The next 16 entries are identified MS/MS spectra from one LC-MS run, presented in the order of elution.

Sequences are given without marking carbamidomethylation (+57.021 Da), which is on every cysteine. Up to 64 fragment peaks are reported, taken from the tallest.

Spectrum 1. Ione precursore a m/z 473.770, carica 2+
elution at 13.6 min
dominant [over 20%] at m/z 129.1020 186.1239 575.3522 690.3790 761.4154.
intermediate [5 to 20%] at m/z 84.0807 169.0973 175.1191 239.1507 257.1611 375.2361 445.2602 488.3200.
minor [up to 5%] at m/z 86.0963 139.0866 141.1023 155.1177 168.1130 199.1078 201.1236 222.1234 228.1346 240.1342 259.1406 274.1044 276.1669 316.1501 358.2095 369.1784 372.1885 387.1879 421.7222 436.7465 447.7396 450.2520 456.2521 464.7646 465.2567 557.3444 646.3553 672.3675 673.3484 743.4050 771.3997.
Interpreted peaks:
y1 +R	175.1191
y2 +T	276.1669
y3 +V	375.2361
y4 +L	488.3200
y5 +S	575.3522
y6 +D	690.3790
y7 +A	761.4154
y8 2+ +K	445.2602
b2 +GK	186.1239
b3 +A	257.1611
b4 +D	372.1885
y2-NH3	259.1406
y3-NH3	358.2095
y5-H2O	557.3444
y6-H2O	672.3675
y6-NH3	673.3484
y7-H2O	743.4050
y8-NH3 2+	436.7465
b2-H2O	168.1130
b2-NH3	169.0973
b3-H2O	239.1507
b3-NH3	240.1342
precursor-H2O 2+	464.7646
precursor-NH3 2+	465.2567
internal SL	201.1236
internal ADS	274.1044
internal DSL	316.1501
internal ADSL	387.1879
immonium K-NH3	84.0807
immonium L/I	86.0963
Proposed peptide: GKADSLVTR (99%)
Chemical formula: C39H71N13O14
Bonds covered: 8 of 8
Source protein: rRNA 2'-O-methyltransferase fibrillarin (TGME49_311430, A0A125YVR6)

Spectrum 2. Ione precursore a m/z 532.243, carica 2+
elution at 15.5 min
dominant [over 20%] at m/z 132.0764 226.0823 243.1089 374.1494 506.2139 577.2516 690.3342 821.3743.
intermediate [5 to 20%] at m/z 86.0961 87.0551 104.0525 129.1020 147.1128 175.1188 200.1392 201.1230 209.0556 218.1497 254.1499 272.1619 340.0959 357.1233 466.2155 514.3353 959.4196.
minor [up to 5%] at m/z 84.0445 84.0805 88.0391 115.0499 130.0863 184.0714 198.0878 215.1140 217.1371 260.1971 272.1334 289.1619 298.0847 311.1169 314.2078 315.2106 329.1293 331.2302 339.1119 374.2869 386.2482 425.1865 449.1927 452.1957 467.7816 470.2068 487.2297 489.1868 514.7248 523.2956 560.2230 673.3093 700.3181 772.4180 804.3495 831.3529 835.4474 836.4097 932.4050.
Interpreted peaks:
y1 +R	175.1188
y2 +N	289.1619
y3 +C	449.1927
y4 +G	506.2139
y5 +A	577.2516
y6 +L	690.3342
y7 +M	821.3743
b2 +NQ	243.1089
b3 +M	374.1494
b4 +L	487.2297
y2-NH3	272.1334
y4-NH3	489.1868
y5-NH3	560.2230
y6-NH3	673.3093
y7-NH3	804.3495
y8-NH3	932.4050
b2-NH3	226.0823
b3-NH3	357.1233
b4-NH3	470.2068
a1	87.0551
a2	215.1140
immonium Q-NH3	84.0445
immonium L/I	86.0961
immonium M	104.0525
Proposed peptide: NQMLAGCNR (99%)
Chemical formula: C40H70N16O14S2
Bonds covered: 7 of 8
Source protein: Heat shock protein HSP60 (HSP60, A0A125YNH2)

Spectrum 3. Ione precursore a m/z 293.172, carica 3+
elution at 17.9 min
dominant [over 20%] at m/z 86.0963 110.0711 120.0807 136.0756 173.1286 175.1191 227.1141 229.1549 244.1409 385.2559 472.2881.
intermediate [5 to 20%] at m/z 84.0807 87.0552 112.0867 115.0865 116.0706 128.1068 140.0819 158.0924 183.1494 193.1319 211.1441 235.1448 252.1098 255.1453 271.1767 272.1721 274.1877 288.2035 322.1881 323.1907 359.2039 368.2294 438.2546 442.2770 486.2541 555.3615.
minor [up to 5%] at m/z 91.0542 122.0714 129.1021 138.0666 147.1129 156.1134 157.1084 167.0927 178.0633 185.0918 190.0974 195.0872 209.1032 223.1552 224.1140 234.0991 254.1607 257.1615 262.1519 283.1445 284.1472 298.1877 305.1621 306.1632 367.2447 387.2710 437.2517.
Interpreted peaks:
y1 +R	175.1191
y2 +P	272.1721
y3 +I	385.2559
y3 2+	193.1319
y4 +G	442.2770
y5 +L	555.3615
y1-H2O	157.1084
y2-H2O	254.1607
y2-NH3	255.1453
y3-H2O	367.2447
y3-NH3	368.2294
a3	158.0924
internal GGH	252.1098
immonium L/I	86.0963
immonium H	110.0711
immonium R-NH3	112.0867
Proposed peptide: AGGHLGIPR (99%)
Chemical formula: C38H64N14O10
Bonds covered: 5 of 8
Source protein: Na+/H+ exchanger NHE1 (TGME49_259200, S8F167)

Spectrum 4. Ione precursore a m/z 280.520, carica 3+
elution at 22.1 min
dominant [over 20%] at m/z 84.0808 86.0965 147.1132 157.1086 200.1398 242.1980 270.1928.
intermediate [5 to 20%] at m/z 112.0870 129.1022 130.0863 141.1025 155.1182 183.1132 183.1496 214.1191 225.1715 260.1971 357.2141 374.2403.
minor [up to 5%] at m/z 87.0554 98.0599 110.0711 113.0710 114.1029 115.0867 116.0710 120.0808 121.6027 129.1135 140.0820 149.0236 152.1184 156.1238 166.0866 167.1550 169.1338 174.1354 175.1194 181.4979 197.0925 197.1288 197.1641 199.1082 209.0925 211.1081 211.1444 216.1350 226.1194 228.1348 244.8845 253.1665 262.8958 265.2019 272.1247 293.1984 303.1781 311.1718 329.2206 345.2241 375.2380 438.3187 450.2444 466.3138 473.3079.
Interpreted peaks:
y1 +K	147.1132
y2 +I	260.1971
y3 +N	374.2403
y4 +V	473.3079
b2 +RL	270.1928
b4 +PV	466.3138
y1-H2O	129.1022
y1-NH3	130.0863
y3-NH3	357.2141
b2-NH3	253.1665
b3-H2O 2+	175.1194
a1	129.1135
a2	242.1980
a4	438.3187
internal PV-CO	169.1338
internal LP-CO	183.1496
internal PV	197.1288
internal NI-CO	200.1398
internal LP	211.1444
internal VN	214.1191
internal NI	228.1348
internal PVN	311.1718
immonium K-NH3	84.0808
immonium L/I	86.0965
immonium N	87.0554
immonium R-NH3	112.0870
Proposed peptide: RLPVNIK (99%)
Chemical formula: C38H70N12O9
Bonds covered: 5 of 6
Source protein: DnaJ domain-containing protein (TGME49_232050, A0A125YZM0)

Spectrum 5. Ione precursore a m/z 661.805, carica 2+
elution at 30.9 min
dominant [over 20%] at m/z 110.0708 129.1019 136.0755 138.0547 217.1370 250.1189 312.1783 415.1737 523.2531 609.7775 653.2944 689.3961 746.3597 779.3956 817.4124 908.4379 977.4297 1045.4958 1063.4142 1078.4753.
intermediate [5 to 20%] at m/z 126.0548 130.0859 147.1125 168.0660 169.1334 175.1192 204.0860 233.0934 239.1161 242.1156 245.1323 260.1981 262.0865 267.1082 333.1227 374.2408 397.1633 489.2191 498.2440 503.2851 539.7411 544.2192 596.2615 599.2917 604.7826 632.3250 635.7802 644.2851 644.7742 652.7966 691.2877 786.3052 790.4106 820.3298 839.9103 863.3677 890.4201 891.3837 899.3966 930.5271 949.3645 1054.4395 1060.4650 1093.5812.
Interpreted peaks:
y1 +K	147.1125
y2 +L	260.1981
y3 +N	374.2408
y4 +E	503.2851
y5 +E	632.3250
y6 +F	779.3956
y7 +E	908.4379
y8 +H	1045.4958
y8 2+	523.2531
y9 2+ +Y	604.7826
b3 +NYH	415.1737
b4 +E	544.2192
b5 +F	691.2877
b6 +E	820.3298
b7 +E	949.3645
b8 +N	1063.4142
y1-H2O	129.1019
y1-NH3	130.0859
y7-H2O	890.4201
b3-H2O	397.1633
a2	250.1189
precursor-H2O 2+	652.7966
precursor-NH3 2+	653.2944
internal HE-CO	239.1161
internal HE	267.1082
immonium H	110.0708
immonium Y	136.0755
Proposed peptide: NYHEFEENLK (99%)
Chemical formula: C59H83N15O20
Bonds covered: 9 of 9
Source protein: Uncharacterized protein (TGME49_266080, S8EZ69)
Likely also present: IMTCAFTADHR, charge 2, m/z 661.80; its peaks: y1 175.1192, b2 245.1323, y2 312.1783, y4 498.2440, y5 599.2917, y6 746.3597, y8 977.4297, y9 1078.4753

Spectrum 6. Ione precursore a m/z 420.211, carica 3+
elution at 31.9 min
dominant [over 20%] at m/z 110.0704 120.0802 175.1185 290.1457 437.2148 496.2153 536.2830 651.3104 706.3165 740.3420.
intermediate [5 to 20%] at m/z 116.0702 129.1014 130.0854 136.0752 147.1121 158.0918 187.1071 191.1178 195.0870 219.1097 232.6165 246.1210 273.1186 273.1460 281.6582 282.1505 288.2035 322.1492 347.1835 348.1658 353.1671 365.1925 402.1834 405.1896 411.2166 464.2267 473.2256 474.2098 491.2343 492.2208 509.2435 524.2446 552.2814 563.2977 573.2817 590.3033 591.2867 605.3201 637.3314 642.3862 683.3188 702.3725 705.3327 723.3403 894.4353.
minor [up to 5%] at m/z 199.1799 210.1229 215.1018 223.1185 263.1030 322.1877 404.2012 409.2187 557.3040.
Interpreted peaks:
y1 +R	175.1185
y2 +D	290.1457
y3 +F	437.2148
y3 2+	219.1097
y4 +V	536.2830
y5 +D	651.3104
y8 +GSV	894.4353
b3 +QVH	365.1925
b5 +GS	509.2435
b7 +VD	723.3403
y1-NH3	158.0918
y2-NH3	273.1186
b2-H2O	210.1229
b3-H2O	347.1835
b3-NH3	348.1658
b4-H2O	404.2012
b4-NH3	405.1896
b5-H2O	491.2343
b5-NH3	492.2208
b5-H2O 2+	246.1210
b6-H2O	590.3033
b6-NH3	591.2867
b7-H2O	705.3327
b7-NH3	706.3165
b7-H2O 2+	353.1671
internal SV	187.1071
internal HG	195.0870
internal VD	215.1018
internal FD	263.1030
immonium H	110.0704
immonium F	120.0802
Proposed peptide: QVHGSVDVFDR (99%)
Chemical formula: C54H83N17O18
Bonds covered: 7 of 10
Source protein: Corepressor complex CRC230 (CRC230, S8EVD3)

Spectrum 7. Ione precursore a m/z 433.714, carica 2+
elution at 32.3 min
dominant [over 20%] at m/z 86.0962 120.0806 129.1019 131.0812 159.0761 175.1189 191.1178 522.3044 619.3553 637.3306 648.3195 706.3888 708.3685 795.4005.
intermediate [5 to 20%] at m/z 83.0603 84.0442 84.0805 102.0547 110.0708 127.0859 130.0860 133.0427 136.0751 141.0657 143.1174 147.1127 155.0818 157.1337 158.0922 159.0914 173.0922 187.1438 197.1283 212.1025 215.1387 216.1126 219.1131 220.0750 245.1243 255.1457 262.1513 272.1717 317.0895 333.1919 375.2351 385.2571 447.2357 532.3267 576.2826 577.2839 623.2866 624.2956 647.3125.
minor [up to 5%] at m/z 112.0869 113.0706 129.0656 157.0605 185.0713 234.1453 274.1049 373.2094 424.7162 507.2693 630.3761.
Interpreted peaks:
y1 +R	175.1189
y2 +P	272.1717
y3 +L	385.2571
y4 +F	532.3267
y5 +S	619.3553
y6 +S	706.3888
y1-NH3	158.0922
y2-NH3	255.1457
b3-H2O	317.0895
a1	133.0427
a2	220.0750
immonium L/I	86.0962
immonium R-NH3	112.0869
immonium F	120.0806
Proposed peptide: CSSFLPR (99%)
Chemical formula: C37H59N11O11S
Bonds covered: 6 of 6
Source protein: PHD-finger domain-containing protein (TGME49_224260, S8EU48)

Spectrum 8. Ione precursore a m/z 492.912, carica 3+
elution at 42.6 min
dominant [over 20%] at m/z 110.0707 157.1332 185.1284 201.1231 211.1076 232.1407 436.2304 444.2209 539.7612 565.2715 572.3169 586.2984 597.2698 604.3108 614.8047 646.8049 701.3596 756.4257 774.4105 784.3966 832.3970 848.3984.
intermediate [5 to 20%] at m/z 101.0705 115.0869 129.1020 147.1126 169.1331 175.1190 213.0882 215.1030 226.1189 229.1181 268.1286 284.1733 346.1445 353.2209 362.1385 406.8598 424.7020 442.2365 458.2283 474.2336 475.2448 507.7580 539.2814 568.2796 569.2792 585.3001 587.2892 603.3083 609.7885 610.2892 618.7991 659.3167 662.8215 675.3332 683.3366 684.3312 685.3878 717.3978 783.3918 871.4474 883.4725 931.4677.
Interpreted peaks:
y1 +R	175.1190
y2 +G	232.1407
y4 +PD	444.2209
y5 +K	572.3169
y6 +E	701.3596
y7 +M(ox)	848.3984
y7 2+	424.7020
y8 2+ +V	474.2336
y9 2+ +M	539.7612
y10 2+ +D	597.2698
y11 2+ +V	646.8049
b2 +AI	185.1284
y6-NH3	684.3312
y7-CH4SO	784.3966
y8-CH4SO 2+	442.2365
y9-CH4SO 2+	507.7580
y10-CH4SO 2+	565.2715
y11-CH4SO 2+	614.8047
a2	157.1332
internal PD	213.0882
internal VD	215.1030
internal VDM	346.1445
Proposed peptide: AIVDMVM(ox)EKPDGR (85%) / AIVDM(ox)VMEKPDGR (10%)
Chemical formula: C61H105N17O21S2
Bonds covered: 10 of 12
Source protein: Eukaryotic translation initiation factor 3 subunit 7, putative (TGME49_317720, A0A125YUR1)

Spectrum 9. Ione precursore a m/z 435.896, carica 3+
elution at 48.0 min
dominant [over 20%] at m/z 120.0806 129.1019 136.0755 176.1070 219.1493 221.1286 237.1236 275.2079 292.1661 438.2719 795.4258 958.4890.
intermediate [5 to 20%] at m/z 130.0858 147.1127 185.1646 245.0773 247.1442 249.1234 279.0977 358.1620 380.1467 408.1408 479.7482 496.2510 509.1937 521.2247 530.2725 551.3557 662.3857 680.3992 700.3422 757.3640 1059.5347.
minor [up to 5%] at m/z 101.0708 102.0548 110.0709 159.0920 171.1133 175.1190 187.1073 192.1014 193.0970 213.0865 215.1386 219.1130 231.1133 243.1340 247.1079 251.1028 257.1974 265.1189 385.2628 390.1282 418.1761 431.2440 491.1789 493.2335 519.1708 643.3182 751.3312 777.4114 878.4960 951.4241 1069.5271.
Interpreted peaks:
y1 +K	147.1127
y2 +K	275.2079
y3 +Y	438.2719
y4 +I	551.3557
y5 +E	680.3992
y6 +D	795.4258
y7 +Y	958.4890
y7 2+	479.7482
y8 +T	1059.5347
y8 2+	530.2725
b2 +VF	247.1442
y1-H2O	129.1019
y1-NH3	130.0858
y2-H2O	257.1974
y5-H2O	662.3857
y6-H2O	777.4114
a2	219.1493
internal EI-CO	215.1386
internal FT-CO	221.1286
internal FT-H2O	231.1133
internal TY-CO	237.1236
internal EI	243.1340
internal DE	245.0773
internal TY-H2O	247.1079
internal FT	249.1234
internal YD-CO	251.1028
internal TY	265.1189
internal YD	279.0977
internal YK	292.1661
internal DEI	358.1620
internal TYD	380.1467
internal YDE-H2O	390.1282
internal YDE	408.1408
internal YDEI	521.2247
immonium E	102.0548
immonium F	120.0806
immonium Y	136.0755
Proposed peptide: VFTYDEIYKK (99%)
Chemical formula: C63H92N12O18
Bonds covered: 8 of 9
Source protein: Uncharacterized protein (TGME49_217510, S8G8Y2)

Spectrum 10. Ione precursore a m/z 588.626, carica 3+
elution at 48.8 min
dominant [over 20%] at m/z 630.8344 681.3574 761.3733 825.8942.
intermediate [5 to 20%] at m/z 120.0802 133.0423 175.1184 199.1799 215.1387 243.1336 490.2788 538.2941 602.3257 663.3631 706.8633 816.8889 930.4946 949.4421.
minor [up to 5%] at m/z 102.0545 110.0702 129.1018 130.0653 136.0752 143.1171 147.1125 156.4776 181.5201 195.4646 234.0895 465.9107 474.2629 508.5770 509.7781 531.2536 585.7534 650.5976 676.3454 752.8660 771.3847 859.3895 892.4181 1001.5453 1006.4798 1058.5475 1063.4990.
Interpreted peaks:
y1 +R	175.1184
y5	663.3631
y8 2+ +GAR	474.2629
y9 2+ +A	509.7781
y10 2+ +G	538.2941
y11 2+ +Q	602.3257
y12 2+ +G	630.8344
y13 2+ +T	681.3574
y14 2+ +C	761.3733
y15 2+ +E	825.8942
b2 +IE	243.1336
y8-NH3	930.4946
y10-NH3	1058.5475
y14-NH3 2+	752.8660
y15-H2O 2+	816.8889
a2	215.1387
immonium E	102.0545
immonium F	120.0802
immonium C(cam)	133.0423
Proposed peptide: IECTGQGAGARPPFFR (99%)
Chemical formula: C77H118N24O22S
Bonds covered: 10 of 15
Source protein: Rhoptry neck protein RON5 (RON5, S8ERS3)

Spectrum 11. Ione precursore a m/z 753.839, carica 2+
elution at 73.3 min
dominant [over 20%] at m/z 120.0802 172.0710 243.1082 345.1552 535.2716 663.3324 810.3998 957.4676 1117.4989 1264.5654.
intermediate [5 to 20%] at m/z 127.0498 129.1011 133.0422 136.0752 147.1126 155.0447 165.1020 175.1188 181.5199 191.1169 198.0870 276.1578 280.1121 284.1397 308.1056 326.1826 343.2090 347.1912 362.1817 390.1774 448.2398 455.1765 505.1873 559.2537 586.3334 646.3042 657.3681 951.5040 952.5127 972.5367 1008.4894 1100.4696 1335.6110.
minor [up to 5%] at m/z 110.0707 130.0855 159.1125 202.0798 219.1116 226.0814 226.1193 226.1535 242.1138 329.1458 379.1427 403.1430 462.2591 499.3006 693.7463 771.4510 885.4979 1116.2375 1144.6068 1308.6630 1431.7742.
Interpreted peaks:
y1 +K	147.1126
y2 +E	276.1578
y3 +A	347.1912
y4 +T	448.2398
y5 +S	535.2716
y6 +Q	663.3324
y7 +F	810.3998
y8 +F	957.4676
y9 +C	1117.4989
y9 2+	559.2537
y10 +F	1264.5654
y11 +A	1335.6110
b2 +GN	172.0710
b3 +A	243.1082
b4 +F	390.1774
y1-H2O	129.1011
y1-NH3	130.0855
y6-NH3	646.3042
y9-NH3	1100.4696
b2-NH3	155.0447
b3-NH3	226.0814
a4	362.1817
internal AF-CO	191.1169
internal AF	219.1116
internal FC-CO	280.1121
internal FC	308.1056
internal AFC	379.1427
internal FCF	455.1765
immonium F	120.0802
immonium C(cam)	133.0422
Proposed peptide: GNAFCFFQSTAEK (99%)
Chemical formula: C67H95N17O21S
Bonds covered: 11 of 12
Source protein: V-type proton ATPase subunit a (TGME49_232830, A0A125YQ93)

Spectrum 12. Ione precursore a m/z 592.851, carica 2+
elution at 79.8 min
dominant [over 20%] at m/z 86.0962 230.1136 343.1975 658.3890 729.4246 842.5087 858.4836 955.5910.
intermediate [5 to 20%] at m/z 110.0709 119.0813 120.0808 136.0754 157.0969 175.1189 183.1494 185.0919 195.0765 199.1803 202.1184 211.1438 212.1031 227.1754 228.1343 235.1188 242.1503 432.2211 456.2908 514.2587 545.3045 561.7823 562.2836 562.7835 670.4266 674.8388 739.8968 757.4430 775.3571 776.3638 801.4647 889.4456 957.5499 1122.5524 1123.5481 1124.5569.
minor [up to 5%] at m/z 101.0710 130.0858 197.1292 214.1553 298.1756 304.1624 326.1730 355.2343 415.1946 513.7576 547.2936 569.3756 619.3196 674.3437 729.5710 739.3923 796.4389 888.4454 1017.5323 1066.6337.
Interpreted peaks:
y1 +R	175.1189
y2 +E	304.1624
y3 +Q	432.2211
y4 +L	545.3045
y5 +L	658.3890
y6 +A	729.4246
y7 +L	842.5087
y8 +I	955.5910
b2 +TQ	230.1136
b3 +I	343.1975
y3-NH3	415.1946
y9-NH3	1066.6337
b2-H2O	212.1031
b3-NH3	326.1730
a2	202.1184
internal IL-CO	199.1803
internal QI-CO	214.1553
internal IL	227.1754
internal QI	242.1503
internal QIL	355.2343
immonium L/I	86.0962
immonium Q	101.0710
Proposed peptide: TQILALLQER (99%)
Chemical formula: C52H93N15O16
Bonds covered: 8 of 9
Source protein: Transmembrane protein (TGME49_269690, S8F4H5)

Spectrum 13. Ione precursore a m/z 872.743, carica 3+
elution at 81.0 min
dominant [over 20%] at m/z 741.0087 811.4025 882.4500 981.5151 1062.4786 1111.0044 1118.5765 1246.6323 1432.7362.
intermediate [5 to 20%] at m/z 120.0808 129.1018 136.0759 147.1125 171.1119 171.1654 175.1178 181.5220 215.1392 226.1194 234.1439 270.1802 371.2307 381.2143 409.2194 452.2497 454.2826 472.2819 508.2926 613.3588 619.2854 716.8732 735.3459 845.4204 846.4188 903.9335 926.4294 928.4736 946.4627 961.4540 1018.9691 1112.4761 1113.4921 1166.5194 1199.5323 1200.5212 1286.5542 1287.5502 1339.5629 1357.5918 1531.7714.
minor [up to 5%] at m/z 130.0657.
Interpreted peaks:
y1 +K	147.1125
y2 +S	234.1439
y3 +F	381.2143
y4 +A	452.2497
y7 +PFD	811.4025
y8 +D	926.4294
y10 +GE	1112.4761
y11 +S	1199.5323
y12 +S	1286.5542
y13 +A	1357.5918
b8	845.4204
b9 +T	946.4627
y1-H2O	129.1018
y13-H2O	1339.5629
b9-H2O	928.4736
internal LKE	371.2307
immonium F	120.0808
y12 M+1	1287.5502
Proposed peptide: ALKETCAATLEAASSGEDPFDAFSK (99%)
Chemical formula: C112H174N28O42S
Bonds covered: 12 of 24
Source protein: Anonymous antigen-1, putative (TGME49_312630, S8ERI9)

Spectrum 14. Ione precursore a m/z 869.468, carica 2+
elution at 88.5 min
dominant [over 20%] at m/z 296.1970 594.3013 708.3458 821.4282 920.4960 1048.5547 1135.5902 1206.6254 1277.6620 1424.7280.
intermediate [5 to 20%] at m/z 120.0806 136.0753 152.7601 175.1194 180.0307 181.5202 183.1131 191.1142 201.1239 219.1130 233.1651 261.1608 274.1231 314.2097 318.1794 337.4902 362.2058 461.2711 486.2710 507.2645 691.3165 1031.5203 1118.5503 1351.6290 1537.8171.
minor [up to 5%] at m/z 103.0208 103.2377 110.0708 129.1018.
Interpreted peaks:
y1 +R	175.1194
y4 +GQF	507.2645
y5 +S	594.3013
y6 +N	708.3458
y7 +L	821.4282
y8 +V	920.4960
y9 +Q	1048.5547
y10 +S	1135.5902
y11 +A	1206.6254
y12 +A	1277.6620
y13 +F	1424.7280
y14 +L	1537.8171
b2 +VT	201.1239
b3 +L	314.2097
y6-NH3	691.3165
y9-NH3	1031.5203
b2-H2O	183.1131
b3-H2O	296.1970
internal FA	219.1130
internal LF-CO	233.1651
internal LF	261.1608
internal TLF	362.2058
immonium F	120.0806
Proposed peptide: VTLFAASQVLNSGQFR (99%)
Chemical formula: C78H124N22O23
Bonds covered: 12 of 15
Source protein: AP2 domain transcription factor AP2XI-4 (AP2XI4, A0A125YUE1)

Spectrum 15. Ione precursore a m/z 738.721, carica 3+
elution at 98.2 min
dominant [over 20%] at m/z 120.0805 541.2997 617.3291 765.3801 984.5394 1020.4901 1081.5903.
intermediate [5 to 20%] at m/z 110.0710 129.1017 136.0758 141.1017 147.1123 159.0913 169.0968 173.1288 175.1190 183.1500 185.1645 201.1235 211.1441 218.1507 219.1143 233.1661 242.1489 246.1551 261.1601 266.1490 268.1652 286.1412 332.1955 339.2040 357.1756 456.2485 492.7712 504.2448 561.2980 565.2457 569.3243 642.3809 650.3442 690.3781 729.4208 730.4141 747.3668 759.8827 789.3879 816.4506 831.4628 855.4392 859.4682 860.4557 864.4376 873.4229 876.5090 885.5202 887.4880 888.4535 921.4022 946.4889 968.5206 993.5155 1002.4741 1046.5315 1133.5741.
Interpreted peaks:
y1 +K	147.1123
y2 +A	218.1507
y6	642.3809
y7 +S	729.4208
y8 +S	816.4506
y9 +A	887.4880
y10 +P	984.5394
y10 2+	492.7712
y11 +P	1081.5903
y11 2+	541.2997
b3 +LGD	286.1412
b4 +A	357.1756
b5 +V	456.2485
b6 +L	569.3243
b9 +SGC	873.4229
b10 +F	1020.4901
b11 +L	1133.5741
y1-H2O	129.1017
y2-NH3	201.1235
b10-H2O	1002.4741
internal PA-CO	141.1017
internal PA	169.0968
internal LP-CO	183.1500
internal LP	211.1441
internal FL-CO	233.1661
internal FL	261.1601
internal PPA	266.1490
immonium F	120.0805
Proposed peptide: LGDAVLSGCFLPPASSPLDVAK (99%)
Chemical formula: C99H160N24O31S
Bonds covered: 14 of 21
Source protein: WD domain, G-beta repeat-containing protein (TGME49_315140, A0A125YYT5)

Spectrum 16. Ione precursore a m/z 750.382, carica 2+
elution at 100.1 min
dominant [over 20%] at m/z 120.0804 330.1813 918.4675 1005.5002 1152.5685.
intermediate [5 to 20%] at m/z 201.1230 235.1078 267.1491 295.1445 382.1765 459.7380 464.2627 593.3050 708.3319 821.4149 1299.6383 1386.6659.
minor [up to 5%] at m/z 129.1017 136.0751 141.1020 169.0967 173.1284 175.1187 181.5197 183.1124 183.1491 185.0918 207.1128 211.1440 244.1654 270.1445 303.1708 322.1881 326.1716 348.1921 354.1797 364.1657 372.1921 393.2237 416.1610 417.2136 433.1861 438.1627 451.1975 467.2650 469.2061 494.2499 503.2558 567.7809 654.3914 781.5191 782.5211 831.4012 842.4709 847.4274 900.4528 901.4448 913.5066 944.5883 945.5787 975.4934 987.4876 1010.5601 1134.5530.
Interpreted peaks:
y1 +R	175.1187
y2 +F	322.1881
y3 +A	393.2237
y4 +A	464.2627
y5 +E	593.3050
y6 +D	708.3319
y7 +L	821.4149
y8 +P	918.4675
y8 2+	459.7380
y9 +S	1005.5002
y9 2+	503.2558
y10 +F	1152.5685
y11 +F	1299.6383
y12 +S	1386.6659
b2 +LS	201.1230
b3 +F	348.1921
y8-H2O	900.4528
y8-NH3	901.4448
y9-H2O	987.4876
y9-H2O 2+	494.2499
y10-H2O	1134.5530
y10-H2O 2+	567.7809
b2-H2O	183.1124
b3-H2O	330.1813
a2	173.1284
internal PL-CO	183.1491
internal SP	185.0918
internal SF-CO	207.1128
internal PL	211.1440
internal SF	235.1078
internal FF-CO	267.1491
internal FF	295.1445
internal PLD	326.1716
internal SFF-H2O	364.1657
internal SFF	382.1765
internal SFFS	469.2061
immonium F	120.0804
Proposed peptide: LSFFSPLDEAAFR (99%)
Chemical formula: C71H102N16O20
Bonds covered: 12 of 12
Source protein: UBA/TS-N domain-containing protein (TGME49_232180, S8F601)

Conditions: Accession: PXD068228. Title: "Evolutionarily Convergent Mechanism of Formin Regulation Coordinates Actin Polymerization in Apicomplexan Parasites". Sample: Toxoplasma gondii ME49. Recorded for this sample: strain: ME49; extract: in-gel tryptic digest. Proteins were cut into peptides with trypsin. Tandem mass spectra were obtained on Orbitrap Eclipse.